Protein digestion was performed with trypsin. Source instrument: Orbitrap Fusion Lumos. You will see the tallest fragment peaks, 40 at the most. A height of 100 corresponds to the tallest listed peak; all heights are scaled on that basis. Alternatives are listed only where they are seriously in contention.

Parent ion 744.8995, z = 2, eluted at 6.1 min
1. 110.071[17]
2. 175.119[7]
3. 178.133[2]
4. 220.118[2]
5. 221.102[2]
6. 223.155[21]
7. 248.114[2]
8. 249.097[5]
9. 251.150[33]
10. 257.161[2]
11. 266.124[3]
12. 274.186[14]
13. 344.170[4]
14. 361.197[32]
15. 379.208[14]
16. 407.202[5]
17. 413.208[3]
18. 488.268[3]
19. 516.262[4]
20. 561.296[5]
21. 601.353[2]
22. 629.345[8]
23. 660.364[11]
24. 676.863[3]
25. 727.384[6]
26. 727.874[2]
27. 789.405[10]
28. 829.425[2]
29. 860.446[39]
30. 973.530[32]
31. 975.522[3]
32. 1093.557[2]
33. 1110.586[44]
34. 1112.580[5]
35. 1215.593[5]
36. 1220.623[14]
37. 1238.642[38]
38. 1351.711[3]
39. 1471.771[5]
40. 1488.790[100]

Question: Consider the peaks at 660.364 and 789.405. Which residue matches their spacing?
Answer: Peak-to-peak difference 129.041; matches glutamate (E), residue mass 129.043.

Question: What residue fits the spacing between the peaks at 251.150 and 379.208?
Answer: A gap of 128.058 fits glutamine (Q), residue mass 128.059.

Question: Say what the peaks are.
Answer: {"imm. H": 110.07, "y1": 175.12, "a2": 223.16, "b2": 251.15, "y2-NH3": 257.16, "QH internal": 266.12, "y2": 274.19, "b3-H2O": 361.20, "b3": 379.21, "a4": 488.27, "b4": 516.26, "y5": 561.30, "a5": 601.35, "b5": 629.35, "y6": 660.36, "y7": 789.41, "b7": 829.43, "y8": 860.45, "y9": 973.53, "y10-NH3": 1093.56, "y10": 1110.59, "b11": 1215.59, "y11-H2O": 1220.62, "y11": 1238.64, "y12": 1351.71, "prec": 1488.79}

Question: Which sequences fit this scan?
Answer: HLQHLAEVSAEVR - 99%